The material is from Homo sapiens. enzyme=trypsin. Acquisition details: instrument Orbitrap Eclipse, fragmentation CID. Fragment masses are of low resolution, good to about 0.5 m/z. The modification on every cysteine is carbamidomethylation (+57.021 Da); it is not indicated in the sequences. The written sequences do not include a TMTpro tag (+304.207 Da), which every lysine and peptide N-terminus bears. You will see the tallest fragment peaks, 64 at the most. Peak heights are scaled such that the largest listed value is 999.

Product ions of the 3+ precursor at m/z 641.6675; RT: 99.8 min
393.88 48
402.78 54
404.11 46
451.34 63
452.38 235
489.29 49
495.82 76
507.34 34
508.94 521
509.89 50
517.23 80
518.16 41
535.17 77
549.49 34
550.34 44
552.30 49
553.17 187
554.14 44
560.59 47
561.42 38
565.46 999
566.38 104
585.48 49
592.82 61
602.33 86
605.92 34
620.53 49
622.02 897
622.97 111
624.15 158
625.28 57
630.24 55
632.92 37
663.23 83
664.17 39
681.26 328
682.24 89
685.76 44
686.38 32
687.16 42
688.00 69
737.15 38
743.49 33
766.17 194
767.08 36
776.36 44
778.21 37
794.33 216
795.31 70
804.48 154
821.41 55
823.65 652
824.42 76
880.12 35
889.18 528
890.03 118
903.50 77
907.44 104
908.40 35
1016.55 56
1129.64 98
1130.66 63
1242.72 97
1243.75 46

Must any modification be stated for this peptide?
No modification to report.

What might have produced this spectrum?
SDPSIVLLLQCDMQ
How sure: 99%

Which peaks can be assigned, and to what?
  553.17 y4
  681.26 y5
  794.33 y6
  907.44 y7
  507.34 b2
  804.48 b5
  903.50 b6
  452.38 b6++
  1016.55 b7
  508.94 b7++
  1129.64 b8
  565.46 b8++
  1242.72 b9
  622.02 b9++
  766.17 b11++
  823.65 b12++
  889.18 b13++
  535.17 y4-H2O
  663.23 y5-H2O
  489.29 b2-H2O
  554.14 y4 M+1
  682.24 y5 M+1
  795.31 y6 M+1
  908.40 y7 M+1
  1130.66 b8 M+1
  1243.75 b9 M+1

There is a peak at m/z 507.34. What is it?
It is b2 at m/z 507.34: the first 2 residues (SD), charge 1+.

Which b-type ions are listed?
b2, b5, b6, b7, b8, b9, b11, b12 and b13.